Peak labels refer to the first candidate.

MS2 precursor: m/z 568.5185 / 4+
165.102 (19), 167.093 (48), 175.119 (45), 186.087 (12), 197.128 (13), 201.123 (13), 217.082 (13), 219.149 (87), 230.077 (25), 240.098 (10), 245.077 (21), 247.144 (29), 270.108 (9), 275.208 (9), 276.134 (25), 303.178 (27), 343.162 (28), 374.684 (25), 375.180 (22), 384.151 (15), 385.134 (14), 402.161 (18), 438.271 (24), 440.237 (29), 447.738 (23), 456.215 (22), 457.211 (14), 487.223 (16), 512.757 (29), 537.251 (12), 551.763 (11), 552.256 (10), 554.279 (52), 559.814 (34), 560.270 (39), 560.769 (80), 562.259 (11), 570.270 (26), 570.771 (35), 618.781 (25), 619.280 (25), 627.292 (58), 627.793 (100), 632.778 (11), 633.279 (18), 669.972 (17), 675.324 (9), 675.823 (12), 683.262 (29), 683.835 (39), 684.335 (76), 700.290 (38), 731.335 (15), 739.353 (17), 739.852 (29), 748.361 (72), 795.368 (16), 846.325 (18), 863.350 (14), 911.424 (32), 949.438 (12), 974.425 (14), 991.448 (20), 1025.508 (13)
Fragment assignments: 175.12 y1, 303.18 y2, 440.24 y3, 554.28 y4, 748.36 y5, 374.68 y5^2+, 911.42 y6, 456.22 y6^2+, 512.76 y7^2+, 570.27 y8^2+, 627.29 y9^2+, 683.84 y10^2+, 247.14 b2, 537.25 y4-NH3, 731.34 y5-NH3, 618.78 y9-NH3^2+, 675.32 y10-NH3^2+, 739.35 y11-NH3^2+, 219.15 a2, 343.16 int(LND), 402.16 int(QGTD), 570.77 y8^2+ M+1, 619.28 y9-NH3^2+ M+1, 675.82 y10-NH3^2+ M+1, 739.85 y11-NH3^2+ M+1
Best match: VFQGTDEQLNDLYH[+57.0215]NHQR
Posterior probability: 0.90
Modifications: carbamidomethylation on H14
Calculated monoisotopic mass: 2270.0465 Da
Error: -0.7 ppm
Protein: DNA repair protein RAD50 (RAD50, Q92878)
Location: 296-313
Taxon: Homo sapiens
Residues whose order the peaks leave open: V1-F2, Q3-Q8

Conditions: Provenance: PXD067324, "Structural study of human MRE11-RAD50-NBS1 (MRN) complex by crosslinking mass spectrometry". This one is from Homo sapiens. Crosslinking mass spectrometry of purified recombinant human MRE11-RAD50-NBS1 (MRN) complex bound to DNA in the presence of ATM, to support cryo-EM structural models of DNA end sensing. One crosslinked gel sample was injected twice with two stepped collision energy settings. Sample details: material: purified recombinant MRN complex with ATM and DNA; strain: Expi293F (expression host); treatment: BS3 crosslinking with 80 bp dsDNA, ATP and ATM; extract: in-gel trypsin digest. Peptides were produced with trypsin as the protease. Acquisition was done on Orbitrap Exploris 480. These are deconvoluted peaks, so an ion of higher charge, the precursor included, can appear at its 1+ m/z.